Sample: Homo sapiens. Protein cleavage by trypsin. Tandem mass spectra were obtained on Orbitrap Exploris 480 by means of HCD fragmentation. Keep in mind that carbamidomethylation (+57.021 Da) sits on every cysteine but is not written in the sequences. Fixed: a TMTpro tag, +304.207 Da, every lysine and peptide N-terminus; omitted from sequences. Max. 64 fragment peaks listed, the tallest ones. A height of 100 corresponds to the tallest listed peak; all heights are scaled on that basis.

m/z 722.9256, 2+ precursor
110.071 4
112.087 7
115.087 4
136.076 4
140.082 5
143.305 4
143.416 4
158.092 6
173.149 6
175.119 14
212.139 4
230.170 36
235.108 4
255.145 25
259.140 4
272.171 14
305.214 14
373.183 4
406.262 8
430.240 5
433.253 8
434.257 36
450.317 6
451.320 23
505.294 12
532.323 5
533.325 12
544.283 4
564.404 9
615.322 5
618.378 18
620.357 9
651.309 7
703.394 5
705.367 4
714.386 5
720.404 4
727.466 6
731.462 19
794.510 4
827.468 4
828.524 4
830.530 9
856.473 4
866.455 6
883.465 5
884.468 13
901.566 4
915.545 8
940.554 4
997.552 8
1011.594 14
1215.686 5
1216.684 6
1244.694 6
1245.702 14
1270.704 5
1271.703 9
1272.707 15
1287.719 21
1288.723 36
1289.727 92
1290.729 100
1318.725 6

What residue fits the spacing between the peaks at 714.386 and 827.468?
Subtraction gives 113.082, which matches the residue mass of leucine or isoleucine (L/I) (113.084).

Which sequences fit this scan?
EALLVANGTPR
Reliability: 99%

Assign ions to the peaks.
175.119 [y1+], 272.171 [y2+], 430.240 [y4+], 544.283 [y5+], 615.322 [y6+], 714.386 [y7+], 827.468 [y8+], 940.554 [y9+], 1011.594 [y10+], 434.257 [b1+], 505.294 [b2+], 618.378 [b3+], 731.462 [b4+], 830.530 [b5+], 901.566 [b6+], 158.092 [y1-NH3+], 255.145 [y2-NH3+], 406.262 [a1+], 112.087 [Imm-R-NH3], 305.214 [intact tag]